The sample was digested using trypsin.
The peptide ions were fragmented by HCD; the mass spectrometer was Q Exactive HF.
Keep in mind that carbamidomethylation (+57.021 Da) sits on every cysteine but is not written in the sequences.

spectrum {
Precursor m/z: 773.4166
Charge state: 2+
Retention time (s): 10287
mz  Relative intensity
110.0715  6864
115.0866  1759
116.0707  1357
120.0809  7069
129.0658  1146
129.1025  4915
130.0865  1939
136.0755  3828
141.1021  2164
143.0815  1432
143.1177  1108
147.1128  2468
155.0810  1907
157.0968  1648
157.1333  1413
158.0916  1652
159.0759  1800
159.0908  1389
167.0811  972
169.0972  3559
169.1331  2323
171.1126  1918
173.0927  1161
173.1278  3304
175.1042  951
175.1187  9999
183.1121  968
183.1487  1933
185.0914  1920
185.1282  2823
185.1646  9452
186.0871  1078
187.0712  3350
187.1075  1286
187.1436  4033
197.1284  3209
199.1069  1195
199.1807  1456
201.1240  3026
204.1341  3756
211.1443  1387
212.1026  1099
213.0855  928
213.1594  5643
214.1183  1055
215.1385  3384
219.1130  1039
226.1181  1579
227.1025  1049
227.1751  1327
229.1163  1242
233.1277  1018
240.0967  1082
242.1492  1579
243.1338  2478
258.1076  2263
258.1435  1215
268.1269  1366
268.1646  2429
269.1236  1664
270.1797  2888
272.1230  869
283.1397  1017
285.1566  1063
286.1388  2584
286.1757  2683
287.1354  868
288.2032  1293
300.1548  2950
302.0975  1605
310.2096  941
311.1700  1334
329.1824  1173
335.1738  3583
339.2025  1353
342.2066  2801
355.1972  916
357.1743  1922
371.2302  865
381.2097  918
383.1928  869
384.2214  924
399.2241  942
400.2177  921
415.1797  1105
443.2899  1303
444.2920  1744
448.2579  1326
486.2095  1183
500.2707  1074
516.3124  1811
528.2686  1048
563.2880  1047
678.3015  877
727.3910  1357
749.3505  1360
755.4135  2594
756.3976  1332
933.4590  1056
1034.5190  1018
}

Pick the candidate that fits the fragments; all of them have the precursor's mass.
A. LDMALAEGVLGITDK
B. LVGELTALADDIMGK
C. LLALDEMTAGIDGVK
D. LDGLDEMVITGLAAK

The answer is B.

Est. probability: 99%
Assigned peaks: 185.1646 -> a2 | 213.1594 -> b2 | 129.1025 -> y1-H2O | 204.1341 -> y2 | 335.1738 -> y3 | 270.1797 -> b3 | 147.1128 -> y1 | 130.0865 -> y1-NH3 | 749.3505 -> y7 | 448.2579 -> y4 | 187.1075 -> y2-NH3 | 933.4590 -> y9 | 563.2880 -> y5 | 1034.5190 -> y10 | 399.2241 -> b4 | 381.2097 -> b4-H2O | 371.2302 -> a4